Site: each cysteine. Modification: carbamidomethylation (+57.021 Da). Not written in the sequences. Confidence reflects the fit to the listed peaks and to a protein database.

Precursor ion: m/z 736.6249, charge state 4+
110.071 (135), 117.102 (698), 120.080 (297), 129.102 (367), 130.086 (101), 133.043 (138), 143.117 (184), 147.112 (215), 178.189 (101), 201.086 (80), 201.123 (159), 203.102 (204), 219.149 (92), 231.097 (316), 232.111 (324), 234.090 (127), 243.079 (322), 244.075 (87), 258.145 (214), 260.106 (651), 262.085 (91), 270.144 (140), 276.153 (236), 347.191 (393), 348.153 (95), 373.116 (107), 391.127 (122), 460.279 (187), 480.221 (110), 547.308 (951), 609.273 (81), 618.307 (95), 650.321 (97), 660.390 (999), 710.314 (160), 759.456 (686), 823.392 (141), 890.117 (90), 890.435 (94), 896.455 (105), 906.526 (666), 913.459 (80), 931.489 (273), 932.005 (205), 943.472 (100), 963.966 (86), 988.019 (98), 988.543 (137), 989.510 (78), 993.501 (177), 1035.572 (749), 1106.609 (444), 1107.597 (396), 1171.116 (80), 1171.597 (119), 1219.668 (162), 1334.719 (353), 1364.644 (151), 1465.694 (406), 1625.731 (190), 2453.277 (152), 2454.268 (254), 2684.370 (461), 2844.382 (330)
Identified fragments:
  147.11 y1
  276.15 y2
  347.19 y3
  460.28 y4
  547.31 y5
  660.39 y6
  759.46 y7
  906.53 y8
  1035.57 y9
  1106.61 y10
  1334.72 y12
  931.49 y17(2+)
  1171.12 y21(2+)
  2454.27 y22
  2684.37 y24
  2844.38 y25
  260.11 b2
  890.12 b24(3+)
  129.10 y1-H2O
  130.09 y1-NH3
  258.15 y2-H2O
  232.11 a2
  201.09 internal AE
  201.12 internal IS
  203.10 internal TE-CO
  231.10 internal TE
  234.09 internal CT-CO
  244.08 internal CT-H2O
  262.09 internal CT
  348.15 internal AEF
  373.12 internal CTE-H2O
  391.13 internal CTE
  480.22 internal LDNH
  110.07 immonium H
  120.08 immonium F
  133.04 immonium C(cam)
ID: VCTELDNHLGINDKDLAEFVISLAEK - 99%
Calculated monoisotopic mass: 2942.4695 Da | Precursor error: +0.3 ppm | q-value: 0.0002 | Neutral mass: 2942.470 Da | Stretches of unproven order: T3-E4, D6-L9, G10-K14, D15-L16

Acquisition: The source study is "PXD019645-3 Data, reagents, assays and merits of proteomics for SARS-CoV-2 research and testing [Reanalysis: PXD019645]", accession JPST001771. Sample conditions: material: cells. Protease used: trypsin. Instrument = Orbitrap Fusion Lumos.